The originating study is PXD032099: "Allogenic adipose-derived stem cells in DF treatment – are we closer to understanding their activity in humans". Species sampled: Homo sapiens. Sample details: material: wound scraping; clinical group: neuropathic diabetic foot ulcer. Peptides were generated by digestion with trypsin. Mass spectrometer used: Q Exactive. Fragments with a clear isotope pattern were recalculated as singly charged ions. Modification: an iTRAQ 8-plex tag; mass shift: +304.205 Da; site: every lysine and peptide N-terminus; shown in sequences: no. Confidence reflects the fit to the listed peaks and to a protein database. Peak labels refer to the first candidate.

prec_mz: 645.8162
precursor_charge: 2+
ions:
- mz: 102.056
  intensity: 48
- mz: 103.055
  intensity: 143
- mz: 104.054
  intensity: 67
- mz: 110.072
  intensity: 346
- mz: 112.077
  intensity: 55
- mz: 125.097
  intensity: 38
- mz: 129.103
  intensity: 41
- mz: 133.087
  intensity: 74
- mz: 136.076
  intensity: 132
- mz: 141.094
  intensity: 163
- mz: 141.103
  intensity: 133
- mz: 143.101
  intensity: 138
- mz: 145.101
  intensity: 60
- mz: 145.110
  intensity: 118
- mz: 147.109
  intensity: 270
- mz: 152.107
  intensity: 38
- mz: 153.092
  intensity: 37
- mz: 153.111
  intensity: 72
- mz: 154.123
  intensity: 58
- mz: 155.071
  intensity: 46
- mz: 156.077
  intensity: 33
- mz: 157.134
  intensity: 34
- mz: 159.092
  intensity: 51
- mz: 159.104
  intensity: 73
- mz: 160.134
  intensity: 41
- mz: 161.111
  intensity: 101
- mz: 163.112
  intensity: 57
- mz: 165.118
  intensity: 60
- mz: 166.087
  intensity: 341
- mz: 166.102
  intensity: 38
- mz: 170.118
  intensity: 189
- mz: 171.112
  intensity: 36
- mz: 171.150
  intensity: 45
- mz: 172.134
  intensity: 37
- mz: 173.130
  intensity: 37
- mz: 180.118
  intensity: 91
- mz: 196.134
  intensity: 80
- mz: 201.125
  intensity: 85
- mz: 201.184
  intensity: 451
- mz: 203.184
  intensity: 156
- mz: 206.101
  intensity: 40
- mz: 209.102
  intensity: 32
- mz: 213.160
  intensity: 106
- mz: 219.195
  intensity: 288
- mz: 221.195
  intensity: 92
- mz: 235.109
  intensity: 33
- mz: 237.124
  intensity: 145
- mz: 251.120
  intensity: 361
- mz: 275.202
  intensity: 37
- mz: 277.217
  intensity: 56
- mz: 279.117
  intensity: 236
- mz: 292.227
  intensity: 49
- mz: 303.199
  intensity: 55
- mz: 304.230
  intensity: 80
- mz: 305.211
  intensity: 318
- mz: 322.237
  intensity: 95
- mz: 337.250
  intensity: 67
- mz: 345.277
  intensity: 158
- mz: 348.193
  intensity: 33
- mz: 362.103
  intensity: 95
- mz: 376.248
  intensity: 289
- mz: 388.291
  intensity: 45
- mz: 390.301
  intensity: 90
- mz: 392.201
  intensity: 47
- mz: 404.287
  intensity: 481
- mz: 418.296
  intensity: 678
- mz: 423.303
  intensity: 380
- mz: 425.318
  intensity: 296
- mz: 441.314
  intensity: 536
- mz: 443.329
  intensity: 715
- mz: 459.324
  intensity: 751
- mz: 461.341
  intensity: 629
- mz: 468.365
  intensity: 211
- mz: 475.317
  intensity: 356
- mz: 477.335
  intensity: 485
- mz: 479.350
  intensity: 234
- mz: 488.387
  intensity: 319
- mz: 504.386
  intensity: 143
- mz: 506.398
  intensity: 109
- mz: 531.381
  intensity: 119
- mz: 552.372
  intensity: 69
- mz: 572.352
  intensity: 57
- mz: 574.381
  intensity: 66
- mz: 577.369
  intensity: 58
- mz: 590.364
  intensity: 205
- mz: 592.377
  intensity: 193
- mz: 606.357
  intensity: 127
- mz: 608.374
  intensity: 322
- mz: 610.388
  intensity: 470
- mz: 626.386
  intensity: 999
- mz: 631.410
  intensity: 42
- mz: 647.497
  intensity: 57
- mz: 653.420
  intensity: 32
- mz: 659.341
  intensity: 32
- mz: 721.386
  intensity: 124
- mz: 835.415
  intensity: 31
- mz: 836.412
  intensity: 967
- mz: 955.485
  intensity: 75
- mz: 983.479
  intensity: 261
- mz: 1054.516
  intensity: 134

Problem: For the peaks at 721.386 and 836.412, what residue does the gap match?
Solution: Gap: 115.026 | Match: aspartate (D) | Residue mass: 115.027

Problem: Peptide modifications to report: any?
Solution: No modifications to list.

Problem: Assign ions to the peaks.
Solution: 166.087 -> y1 +F, 237.124 -> y2 +A, 376.248 -> b1 +A, 475.317 -> b2 +V, 606.357 -> b3 +M, 721.386 -> b4 +D, 836.412 -> b5 +D, 983.479 -> b6 +F, 1054.516 -> b7 +A, 955.485 -> a6, 104.054 -> imm. M, 305.211 -> intact tag

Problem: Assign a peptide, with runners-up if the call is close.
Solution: AVMDDFAAF - very high, 99%

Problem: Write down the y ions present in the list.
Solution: y1 and y2.

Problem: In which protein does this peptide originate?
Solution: Albumin (ALB, P02768), residues 570 to 578.